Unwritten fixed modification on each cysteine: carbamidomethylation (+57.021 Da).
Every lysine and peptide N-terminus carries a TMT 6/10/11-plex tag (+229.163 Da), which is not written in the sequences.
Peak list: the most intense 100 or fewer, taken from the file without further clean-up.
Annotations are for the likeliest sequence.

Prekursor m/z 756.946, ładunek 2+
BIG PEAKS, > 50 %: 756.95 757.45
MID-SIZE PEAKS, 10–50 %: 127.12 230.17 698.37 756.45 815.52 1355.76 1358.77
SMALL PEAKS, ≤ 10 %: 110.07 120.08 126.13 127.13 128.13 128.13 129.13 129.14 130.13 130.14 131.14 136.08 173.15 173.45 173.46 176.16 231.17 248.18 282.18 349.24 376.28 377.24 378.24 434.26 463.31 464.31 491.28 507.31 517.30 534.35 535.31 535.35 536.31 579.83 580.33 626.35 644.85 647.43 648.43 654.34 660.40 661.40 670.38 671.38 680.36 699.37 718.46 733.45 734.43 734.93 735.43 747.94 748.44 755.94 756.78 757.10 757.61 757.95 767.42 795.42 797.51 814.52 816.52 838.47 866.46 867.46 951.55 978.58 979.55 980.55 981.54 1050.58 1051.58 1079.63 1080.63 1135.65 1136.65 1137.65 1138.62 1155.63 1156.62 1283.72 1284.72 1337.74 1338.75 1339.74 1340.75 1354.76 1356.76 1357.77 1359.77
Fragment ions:
| m/z | ion |
|---|---|
| 120.08 | immonium F |
| 126.13 | reporter ion |
| 127.12 | reporter ion |
| 127.13 | reporter ion |
| 128.13 | reporter ion |
| 128.13 | reporter ion |
| 129.13 | reporter ion |
| 129.14 | reporter ion |
| 130.13 | reporter ion |
| 130.14 | reporter ion |
| 131.14 | reporter ion |
| 136.08 | immonium Y |
| 230.17 | tag ion |
| 231.17 | tag ion iso1 |
| 282.18 | int(PAL) |
| 349.24 | a1 |
| 376.28 | y1 |
| 377.24 | b1 |
| 378.24 | b1 iso1 |
| 434.26 | b2 |
| 463.31 | y2 |
| 464.31 | y2 iso1 |
| 507.31 | a3 |
| 517.30 | b3-18 |
| 534.35 | y3 |
| 535.31 | b3 |
| 535.35 | y3 iso1 |
| 536.31 | b3 iso1 |
| 647.43 | y4 |
| 648.43 | y4 iso1 |
| 670.38 | a4 |
| 671.38 | a4 iso1 |
| 680.36 | b4-18 |
| 698.37 | b4 |
| 699.37 | b4 iso1 |
| 718.46 | y5 |
| 747.94 | precursor-18^2 |
| 748.44 | precursor-18^2 iso1 |
| 756.95 | precursor^2 |
| 757.45 | precursor^2 iso1 |
| 757.95 | precursor^2 iso2 |
| 795.42 | b5 |
| 797.51 | y6-18 |
| 815.52 | y6 |
| 816.52 | y6 iso1 |
| 838.47 | a6 |
| 866.46 | b6 |
| 867.46 | b6 iso1 |
| 951.55 | a7 |
| 978.58 | y7 |
| 979.55 | b7 |
| 980.55 | b7 iso1 |
| 1050.58 | b8 |
| 1051.58 | b8 iso1 |
| 1079.63 | y8 |
| 1080.63 | y8 iso1 |
| 1136.65 | y9 |
| 1137.65 | y9 iso1 |
Candidates, best first: {"FGTYPALASK": "99%"}
Modified residues: only the fixed ones
Theoretical neutral mass: 1511.8754 Da
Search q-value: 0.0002
Species: Homo sapiens
Order not shown by the fragments: none

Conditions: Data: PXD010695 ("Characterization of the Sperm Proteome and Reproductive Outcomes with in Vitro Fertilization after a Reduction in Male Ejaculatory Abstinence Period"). The sample analysed here came from Homo sapiens. Sample conditions: material: sperm from semen; clinical group: normal. Digested with trypsin. The fragmentation method was HCD, and the measurements were made on Orbitrap Fusion.